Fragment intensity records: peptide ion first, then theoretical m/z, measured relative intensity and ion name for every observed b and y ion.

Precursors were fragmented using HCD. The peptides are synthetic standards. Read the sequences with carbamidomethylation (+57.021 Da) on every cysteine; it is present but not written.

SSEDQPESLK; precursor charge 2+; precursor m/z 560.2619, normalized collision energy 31
	147.113 101 y1
	175.071 264 b2
	260.197 58 y2
	304.114 48 b3
	347.229 167 y3
	419.141 94 b4
	476.271 37 y4
	516.746 24 y9²⁺
	547.199 43 b5
	573.324 1000 y5
	701.383 176 y6
	816.410 533 y7
	945.452 449 y8
	1032.484 44 y9

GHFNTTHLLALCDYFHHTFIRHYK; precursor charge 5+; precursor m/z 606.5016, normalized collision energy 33
	147.113 424 y1
	195.088 1000 b2
	310.176 113 y2
	342.156 174 b3
	398.180 655 b7²⁺
	413.556 114 y9³⁺
	447.235 92 y3
	454.722 403 b8²⁺
	482.772 111 y7²⁺
	511.264 357 b9²⁺
	516.933 145 y11³⁺
	546.783 587 b10²⁺
	551.301 315 y8²⁺
	603.325 272 b11²⁺
	608.619 92 y13³⁺
	619.831 468 y9²⁺
	646.314 196 y14³⁺
	658.294 258 b6
	669.993 117 y15³⁺
	693.365 275 y10²⁺
	716.420 190 y5
	740.854 192 b13²⁺
	774.897 220 y11²⁺
	795.353 114 b7
	832.410 374 y12²⁺
	863.489 166 y6
	912.425 511 y13²⁺
	964.536 312 y7
	968.967 231 y14²⁺
	1004.486 389 y15²⁺
	1101.595 171 y8

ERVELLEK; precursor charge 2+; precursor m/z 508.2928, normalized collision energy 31
	147.113 636 y1
	257.635 5 b4²⁺
	276.155 318 y2
	286.151 50 b2
	314.177 21 b5²⁺
	370.719 15 b6²⁺
	385.219 25 b3
	389.239 103 y3
	443.771 239 y7²⁺
	502.324 88 y4
	514.262 367 b4
	627.346 795 b5
	631.366 39 y5
	730.435 63 y6
	740.430 1000 b6
	869.473 852 b7

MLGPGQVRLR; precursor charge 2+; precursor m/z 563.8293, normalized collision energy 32
	175.119 687 y1
	245.132 323 b2
	288.203 166 y2
	302.153 132 b3
	413.256 360 y7²⁺
	441.767 1000 y8²⁺
	498.309 419 y9²⁺
	825.505 96 y7
	839.456 109 b8
	882.527 265 y8
	952.540 149 b9
	995.611 30 y9

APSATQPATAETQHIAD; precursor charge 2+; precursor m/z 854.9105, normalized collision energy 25
	256.129 110 b3
	327.166 138 b4
	428.214 107 b5
	455.225 71 y4
	556.273 466 b6
	696.331 571 b14²⁺
	752.873 471 b15²⁺
	788.392 408 b16²⁺
	819.392 221 y16²⁺
	884.411 129 y8
	1153.548 1000 y11
	1254.596 81 b13
	1382.655 78 y13